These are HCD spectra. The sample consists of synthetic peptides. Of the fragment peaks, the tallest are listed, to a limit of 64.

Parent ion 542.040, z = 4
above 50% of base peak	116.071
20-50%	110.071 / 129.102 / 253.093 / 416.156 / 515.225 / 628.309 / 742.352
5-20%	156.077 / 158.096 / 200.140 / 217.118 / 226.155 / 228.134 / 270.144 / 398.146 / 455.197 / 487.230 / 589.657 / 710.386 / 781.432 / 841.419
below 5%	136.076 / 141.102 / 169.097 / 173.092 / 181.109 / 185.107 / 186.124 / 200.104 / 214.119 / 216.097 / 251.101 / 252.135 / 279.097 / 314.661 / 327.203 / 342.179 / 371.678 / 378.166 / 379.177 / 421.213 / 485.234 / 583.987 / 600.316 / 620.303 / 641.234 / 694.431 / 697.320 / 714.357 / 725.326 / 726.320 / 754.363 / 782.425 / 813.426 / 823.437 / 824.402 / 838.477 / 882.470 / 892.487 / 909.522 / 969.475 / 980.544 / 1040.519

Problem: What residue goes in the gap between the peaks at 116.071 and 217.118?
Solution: The step is 101.047; threonine (T) has residue mass 101.048 and matches it.

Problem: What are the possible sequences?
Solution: HDYVLNVQAKPKPATSQATP, probability 0.99

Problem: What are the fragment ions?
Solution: 110.071 is imm(H), 116.071 is y1, 136.076 is imm(Y), 141.102 is int PA-CO, 169.097 is int PA, 173.092 is int AT, 186.124 is int NV-CO, 200.104 is int QA, 200.140 is int AK, 214.119 is int NV, 216.097 is int SQ, 217.118 is y2, 226.155 is int KP, 228.134 is int LN, 251.101 is int DY-CO, 253.093 is b2, 270.144 is y3-H2O, 279.097 is int DY, 314.661 is b5++, 327.203 is int VLN, 342.179 is int NVQ, 371.678 is b6++, 378.166 is int DYV, 398.146 is b3-H2O, 416.156 is b3, 421.213 is b7++, 485.234 is int PATSQ, 487.230 is a4, 515.225 is b4, 583.987 is b16+++, 600.316 is a5, 628.309 is b5, 714.357 is a6, 725.326 is b6-NH3, 742.352 is b6, 754.363 is y8-H2O, 781.432 is b14++, 813.426 is a7, 823.437 is b15-NH3++, 824.402 is b7-NH3, 841.419 is b7, 882.470 is y9-H2O, 969.475 is b8, 1040.519 is b9

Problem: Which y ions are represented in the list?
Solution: y1 and y2.

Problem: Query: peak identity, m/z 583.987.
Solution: Identity of m/z 583.987: b16+++ - the first 16 residues (HDYVLNVQAKPKPATS), charge 3+.

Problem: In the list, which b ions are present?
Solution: b2, b3, b4, b5, b6, b7, b8, b9, b14 and b16.